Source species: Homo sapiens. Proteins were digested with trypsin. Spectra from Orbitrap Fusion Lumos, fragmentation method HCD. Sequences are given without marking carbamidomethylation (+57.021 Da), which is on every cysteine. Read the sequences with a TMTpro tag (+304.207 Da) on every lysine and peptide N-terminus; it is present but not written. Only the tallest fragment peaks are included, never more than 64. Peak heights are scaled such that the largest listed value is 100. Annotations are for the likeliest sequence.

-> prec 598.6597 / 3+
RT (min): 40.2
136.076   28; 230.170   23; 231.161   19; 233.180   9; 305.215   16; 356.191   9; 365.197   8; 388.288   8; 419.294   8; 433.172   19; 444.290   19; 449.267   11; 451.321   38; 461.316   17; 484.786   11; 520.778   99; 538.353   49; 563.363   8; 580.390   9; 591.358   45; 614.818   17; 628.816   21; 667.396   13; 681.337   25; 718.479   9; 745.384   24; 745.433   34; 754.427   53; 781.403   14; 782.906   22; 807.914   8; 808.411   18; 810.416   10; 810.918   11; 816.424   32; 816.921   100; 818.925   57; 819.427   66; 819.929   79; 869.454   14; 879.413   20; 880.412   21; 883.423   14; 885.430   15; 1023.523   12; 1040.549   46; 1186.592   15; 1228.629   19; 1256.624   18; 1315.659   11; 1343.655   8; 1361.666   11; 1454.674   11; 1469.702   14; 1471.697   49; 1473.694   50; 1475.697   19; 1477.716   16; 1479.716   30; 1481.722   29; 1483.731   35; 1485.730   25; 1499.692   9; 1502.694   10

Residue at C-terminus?
Residue: lysine (K).

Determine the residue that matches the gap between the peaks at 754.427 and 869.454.
Gap of 115.027 observed, consistent with residue mass 115.027 for aspartate (D).

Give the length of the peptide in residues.
It contains 10 residues.

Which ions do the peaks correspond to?
451.321	y(1) +K
538.353	y(2) +S
667.396	y(3) +E
754.427	y(4) +S
869.454	y(5) +D
1186.592	y(8) +PGY
461.316	b(1) +R
231.161	b(1)^2+
1040.549	b(6)
520.778	b(6)^2+
1256.624	b(8) +SE
628.816	b(8)^2+
1343.655	b(9) +S
1315.659	y(9)-H2O
591.358	b(2)-NH3
745.433	b(4)-NH3
1023.523	b(6)-NH3
580.390	a(2)
1228.629	a(8)
433.172	int(PGYD)
136.076	imm. Y
305.215	tag ion

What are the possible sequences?
RFPGYDSESK (confidence 0.99)

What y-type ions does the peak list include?
y1, y2, y3, y4, y5 and y8.